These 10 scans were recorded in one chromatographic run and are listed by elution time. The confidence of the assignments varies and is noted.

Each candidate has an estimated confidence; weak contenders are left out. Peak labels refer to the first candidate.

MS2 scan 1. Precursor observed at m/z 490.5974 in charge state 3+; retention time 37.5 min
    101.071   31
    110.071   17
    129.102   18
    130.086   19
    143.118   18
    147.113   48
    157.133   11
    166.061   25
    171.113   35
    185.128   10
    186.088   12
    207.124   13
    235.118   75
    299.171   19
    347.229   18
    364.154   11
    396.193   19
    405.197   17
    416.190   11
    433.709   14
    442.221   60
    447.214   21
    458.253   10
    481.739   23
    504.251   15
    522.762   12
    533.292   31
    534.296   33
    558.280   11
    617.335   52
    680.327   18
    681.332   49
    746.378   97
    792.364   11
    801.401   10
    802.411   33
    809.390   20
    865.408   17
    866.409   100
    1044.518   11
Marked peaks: no assignments
Peptide: no peptide assigned
Observed mass: 1468.770 Da
A peptide near this m/z would explain some peaks: LGQM(ox)GETVK, charge 2, m/z 489.75; its peaks: 147.11 is y1, 171.11 is b2, 299.17 is b3, 347.23 is y3, 533.29 is y5, 680.33 is y6, 865.41 is y8

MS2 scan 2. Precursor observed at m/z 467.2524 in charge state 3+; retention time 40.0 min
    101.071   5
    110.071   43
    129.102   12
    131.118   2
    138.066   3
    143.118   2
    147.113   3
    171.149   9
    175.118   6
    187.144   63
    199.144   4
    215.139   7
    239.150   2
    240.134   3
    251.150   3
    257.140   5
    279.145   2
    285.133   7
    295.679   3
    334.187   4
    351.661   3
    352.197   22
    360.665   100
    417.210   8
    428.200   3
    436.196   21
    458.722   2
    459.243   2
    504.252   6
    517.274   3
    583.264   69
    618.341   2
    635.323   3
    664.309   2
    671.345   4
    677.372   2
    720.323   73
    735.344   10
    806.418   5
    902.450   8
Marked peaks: 175.12 is y1, 504.25 is y5, 902.45 is y9, 635.32 is y12-NH3^2, 352.20 is b3-H2O, 101.07 is imm(Q)
Peptide: LQQKPGMLSGGQR (prob. 0.35)
Observed mass: 1398.735 Da

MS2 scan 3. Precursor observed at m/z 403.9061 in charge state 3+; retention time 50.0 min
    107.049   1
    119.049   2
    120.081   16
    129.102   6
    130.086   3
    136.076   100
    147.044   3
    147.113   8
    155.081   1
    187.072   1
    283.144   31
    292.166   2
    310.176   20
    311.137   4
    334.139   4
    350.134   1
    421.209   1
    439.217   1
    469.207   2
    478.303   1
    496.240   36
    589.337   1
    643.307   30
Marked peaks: no assignments
Peptide: unidentified
Observed mass: 1208.696 Da

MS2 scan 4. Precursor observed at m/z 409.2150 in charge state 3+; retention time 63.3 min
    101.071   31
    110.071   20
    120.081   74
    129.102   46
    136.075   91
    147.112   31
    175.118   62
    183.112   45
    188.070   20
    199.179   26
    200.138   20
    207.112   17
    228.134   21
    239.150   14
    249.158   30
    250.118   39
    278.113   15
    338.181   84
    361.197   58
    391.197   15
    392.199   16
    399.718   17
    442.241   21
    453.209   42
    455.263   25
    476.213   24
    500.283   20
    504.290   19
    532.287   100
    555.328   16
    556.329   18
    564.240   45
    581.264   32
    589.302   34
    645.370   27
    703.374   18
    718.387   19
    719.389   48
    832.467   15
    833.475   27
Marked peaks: 175.12 is y1, 338.18 is y2, 453.21 is y3, 581.26 is y4, 532.29 is b4, 645.37 is b5, 564.24 is y4-NH3, 239.15 is b2-NH3, 120.08 is b2-NH3^2, 504.29 is a4, 101.07 is imm(Q), 136.08 is imm(Y)
Peptide: VRFELQDYR (prob. 0.95)
Elemental formula: C55H84N16O16
Explained intensity: 46%
Observed mass: 1224.623 Da

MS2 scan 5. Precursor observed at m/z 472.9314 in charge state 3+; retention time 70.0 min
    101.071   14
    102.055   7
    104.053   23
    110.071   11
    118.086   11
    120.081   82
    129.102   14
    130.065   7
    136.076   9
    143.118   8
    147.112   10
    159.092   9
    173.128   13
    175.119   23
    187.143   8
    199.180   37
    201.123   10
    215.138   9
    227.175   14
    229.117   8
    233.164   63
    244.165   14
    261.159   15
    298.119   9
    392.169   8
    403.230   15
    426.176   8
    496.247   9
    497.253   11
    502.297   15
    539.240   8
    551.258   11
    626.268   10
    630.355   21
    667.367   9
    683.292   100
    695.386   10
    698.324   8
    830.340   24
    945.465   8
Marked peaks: no assignments
Peptide: no reliable match
Observed mass: 1415.772 Da

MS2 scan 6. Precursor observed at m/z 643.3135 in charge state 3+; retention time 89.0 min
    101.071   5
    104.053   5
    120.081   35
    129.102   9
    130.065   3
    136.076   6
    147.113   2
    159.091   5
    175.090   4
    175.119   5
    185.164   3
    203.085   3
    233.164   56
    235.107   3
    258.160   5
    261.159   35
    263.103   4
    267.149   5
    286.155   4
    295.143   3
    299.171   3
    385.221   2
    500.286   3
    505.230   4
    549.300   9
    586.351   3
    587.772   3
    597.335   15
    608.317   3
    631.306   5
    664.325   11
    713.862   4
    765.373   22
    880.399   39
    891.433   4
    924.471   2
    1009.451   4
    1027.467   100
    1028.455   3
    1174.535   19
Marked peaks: no assignments
Peptide: unidentified
Observed mass: 1926.919 Da

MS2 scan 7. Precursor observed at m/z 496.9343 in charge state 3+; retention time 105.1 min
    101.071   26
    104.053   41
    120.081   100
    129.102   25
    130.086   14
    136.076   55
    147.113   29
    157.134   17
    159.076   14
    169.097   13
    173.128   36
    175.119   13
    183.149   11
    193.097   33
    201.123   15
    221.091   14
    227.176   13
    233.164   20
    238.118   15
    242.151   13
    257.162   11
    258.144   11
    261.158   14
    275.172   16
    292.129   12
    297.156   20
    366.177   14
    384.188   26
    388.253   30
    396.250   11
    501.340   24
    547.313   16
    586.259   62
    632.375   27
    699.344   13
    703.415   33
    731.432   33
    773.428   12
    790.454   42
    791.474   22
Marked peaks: no assignments
Peptide: unidentified
Observed mass: 1487.781 Da

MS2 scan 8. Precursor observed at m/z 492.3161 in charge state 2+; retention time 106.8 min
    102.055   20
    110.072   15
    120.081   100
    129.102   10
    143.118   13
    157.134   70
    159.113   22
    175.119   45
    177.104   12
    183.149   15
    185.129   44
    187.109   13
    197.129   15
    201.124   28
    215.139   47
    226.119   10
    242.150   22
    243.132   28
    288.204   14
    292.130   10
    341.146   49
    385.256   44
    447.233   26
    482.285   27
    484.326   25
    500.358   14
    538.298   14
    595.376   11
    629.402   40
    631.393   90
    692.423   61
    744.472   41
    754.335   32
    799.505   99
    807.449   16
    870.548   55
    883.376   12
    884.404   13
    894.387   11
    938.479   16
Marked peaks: no assignments
Peptide: not identified
Observed mass: 982.618 Da

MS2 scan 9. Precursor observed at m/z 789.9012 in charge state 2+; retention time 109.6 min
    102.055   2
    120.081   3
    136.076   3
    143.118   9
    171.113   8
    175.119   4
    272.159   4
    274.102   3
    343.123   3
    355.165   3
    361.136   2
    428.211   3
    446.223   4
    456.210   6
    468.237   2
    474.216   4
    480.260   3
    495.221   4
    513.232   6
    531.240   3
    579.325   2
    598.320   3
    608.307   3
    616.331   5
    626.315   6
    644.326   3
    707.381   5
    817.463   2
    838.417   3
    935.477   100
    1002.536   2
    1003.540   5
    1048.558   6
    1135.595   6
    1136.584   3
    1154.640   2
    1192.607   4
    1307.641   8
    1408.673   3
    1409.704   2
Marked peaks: no assignments
Peptide: no peptide assigned
Observed mass: 1577.788 Da

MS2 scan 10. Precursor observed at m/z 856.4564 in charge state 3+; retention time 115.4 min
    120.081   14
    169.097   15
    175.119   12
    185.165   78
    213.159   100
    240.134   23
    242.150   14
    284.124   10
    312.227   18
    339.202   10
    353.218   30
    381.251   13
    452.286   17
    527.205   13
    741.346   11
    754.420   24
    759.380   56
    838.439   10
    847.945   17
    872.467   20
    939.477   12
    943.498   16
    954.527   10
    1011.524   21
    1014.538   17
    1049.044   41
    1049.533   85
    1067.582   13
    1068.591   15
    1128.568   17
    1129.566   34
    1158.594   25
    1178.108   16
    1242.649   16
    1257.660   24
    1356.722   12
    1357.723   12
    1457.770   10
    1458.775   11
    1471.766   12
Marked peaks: no assignments
Peptide: not identified
Observed mass: 2566.347 Da
A peptide near this m/z would explain some peaks: QLASALDAALPGMIADR, charge 2, m/z 856.96; its peaks: 175.12 is y1, 242.15 is b2, 759.38 is y7, 872.47 is y8, 943.50 is y9, 954.53 is b10, 1014.54 is y10, 1129.57 is y11, 1242.65 is y12, 1471.77 is y15

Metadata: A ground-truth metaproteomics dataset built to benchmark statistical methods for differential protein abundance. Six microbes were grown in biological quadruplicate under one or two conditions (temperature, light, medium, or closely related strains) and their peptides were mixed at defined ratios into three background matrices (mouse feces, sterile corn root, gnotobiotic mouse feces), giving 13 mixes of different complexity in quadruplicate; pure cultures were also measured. Peptides were produced with trypsin as the protease. Fragment spectra were generated by HCD and measured on Orbitrap Exploris 480.